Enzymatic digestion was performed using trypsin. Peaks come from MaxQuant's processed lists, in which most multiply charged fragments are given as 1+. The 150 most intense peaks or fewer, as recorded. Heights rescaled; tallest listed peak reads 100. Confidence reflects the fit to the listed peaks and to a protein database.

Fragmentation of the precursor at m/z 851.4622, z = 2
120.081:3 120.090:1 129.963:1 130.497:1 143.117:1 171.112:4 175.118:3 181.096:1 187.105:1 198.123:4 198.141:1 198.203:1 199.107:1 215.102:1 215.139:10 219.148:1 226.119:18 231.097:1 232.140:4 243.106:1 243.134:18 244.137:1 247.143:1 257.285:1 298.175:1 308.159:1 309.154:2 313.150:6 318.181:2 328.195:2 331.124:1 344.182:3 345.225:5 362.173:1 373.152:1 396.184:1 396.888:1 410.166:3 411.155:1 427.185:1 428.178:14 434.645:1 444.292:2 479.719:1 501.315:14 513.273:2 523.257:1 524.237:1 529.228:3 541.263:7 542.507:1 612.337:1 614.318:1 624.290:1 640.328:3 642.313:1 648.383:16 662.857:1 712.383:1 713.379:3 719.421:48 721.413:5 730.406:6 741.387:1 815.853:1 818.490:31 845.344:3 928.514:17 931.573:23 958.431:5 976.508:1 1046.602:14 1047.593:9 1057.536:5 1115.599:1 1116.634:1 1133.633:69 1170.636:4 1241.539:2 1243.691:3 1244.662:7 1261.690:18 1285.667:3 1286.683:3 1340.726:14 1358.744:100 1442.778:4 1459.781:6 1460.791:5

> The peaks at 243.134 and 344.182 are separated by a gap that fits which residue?
The difference is 101.048, which corresponds to threonine (T), residue mass 101.048.

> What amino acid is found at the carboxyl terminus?
Arginine (R).

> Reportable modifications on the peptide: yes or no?
No, there is none to report.

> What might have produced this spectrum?
LETPQSDLVAFGVLGR [0.99]

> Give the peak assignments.
120.08  immonium F
143.12  int. VA-CO
171.11  int. VA
175.12  y1
181.10  int. TP-H2O
198.12  int. PQ-CO
199.11  int. TP
215.14  a2
226.12  int. PQ
231.10  int. ET
232.14  y2
243.13  b2
244.14  b2 isotope
313.15  int. PQS
318.18  int. VAF
328.20  y3-NH3
331.12  int. QSD
344.18  b3
345.23  y3
428.18  int. PQSD
444.29  y4
501.32  y5
541.26  int. PQSDL
640.33  int. PQSDLV
648.38  y6
719.42  y7
730.41  y14^2
818.49  y8
931.57  y9
1046.60  y10
1133.63  y11
1243.69  y12-H2O
1244.66  y12-NH3
1261.69  y12
1340.73  y13-H2O
1358.74  y13
1442.78  y14-NH3
1459.78  y14
1460.79  y14 isotope

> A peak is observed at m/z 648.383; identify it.
The peak at m/z 648.383 comes from y6, that is, the last 6 residues (FGVLGR), charge 1+.

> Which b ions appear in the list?
b2 and b3.

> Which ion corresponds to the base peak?
Peak m/z 1358.744 -> y13: the last 13 residues (PQSDLVAFGVLGR), charge 1+.

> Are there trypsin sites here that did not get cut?
None.